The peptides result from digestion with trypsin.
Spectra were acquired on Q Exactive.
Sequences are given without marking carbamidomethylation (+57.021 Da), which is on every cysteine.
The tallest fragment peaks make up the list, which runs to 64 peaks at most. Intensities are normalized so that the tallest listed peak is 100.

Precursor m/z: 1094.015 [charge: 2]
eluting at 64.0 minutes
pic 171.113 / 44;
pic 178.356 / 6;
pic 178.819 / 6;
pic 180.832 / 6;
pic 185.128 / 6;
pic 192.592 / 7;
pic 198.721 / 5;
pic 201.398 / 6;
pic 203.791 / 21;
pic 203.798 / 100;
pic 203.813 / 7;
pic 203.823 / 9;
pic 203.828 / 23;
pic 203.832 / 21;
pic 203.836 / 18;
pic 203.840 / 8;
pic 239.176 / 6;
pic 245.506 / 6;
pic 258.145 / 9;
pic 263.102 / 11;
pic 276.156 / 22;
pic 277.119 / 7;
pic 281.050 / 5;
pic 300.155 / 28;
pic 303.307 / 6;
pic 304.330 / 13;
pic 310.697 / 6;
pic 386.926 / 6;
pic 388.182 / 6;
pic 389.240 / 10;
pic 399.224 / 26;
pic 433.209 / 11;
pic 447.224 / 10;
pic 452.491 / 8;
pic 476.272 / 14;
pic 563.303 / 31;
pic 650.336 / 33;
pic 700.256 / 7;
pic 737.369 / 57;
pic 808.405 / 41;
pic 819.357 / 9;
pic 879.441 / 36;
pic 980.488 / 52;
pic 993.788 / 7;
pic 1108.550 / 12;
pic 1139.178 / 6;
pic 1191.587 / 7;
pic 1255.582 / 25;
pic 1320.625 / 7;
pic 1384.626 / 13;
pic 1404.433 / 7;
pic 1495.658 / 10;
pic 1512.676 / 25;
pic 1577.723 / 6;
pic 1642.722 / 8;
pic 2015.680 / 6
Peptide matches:
#1 VALDFEQEM(+15.99)QTAASSSSLEK (confidence 99%)
Modified residues: oxidation on M9
Chemical formula: C91H147N23O37S
Calculated monoisotopic mass: 2186.0049 Da
Explained intensity: 60%
Bonds covered: 15 of 19
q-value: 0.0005
Observed mass: 2186.015 Da
Peptide ends: one end was not made by the enzyme
Fragment annotation: 171.113 b2, 185.128 int(AL), 258.145 y2-H2O, 263.102 int(DF), 276.156 y2, 277.119 int(FE), 300.155 int(ALD), 389.240 y3, 399.224 b4, 447.224 int(ALDF), 476.272 y4, 563.303 y5, 650.336 y6, 737.369 y7, 808.405 y8, 879.441 y9, 980.488 y10, 1108.550 y11, 1191.587 y12-CH4SO, 1255.582 y12, 1320.625 y13-CH4SO, 1384.626 y13, 1495.658 y14-NH3, 1512.676 y14, 1577.723 y15-CH4SO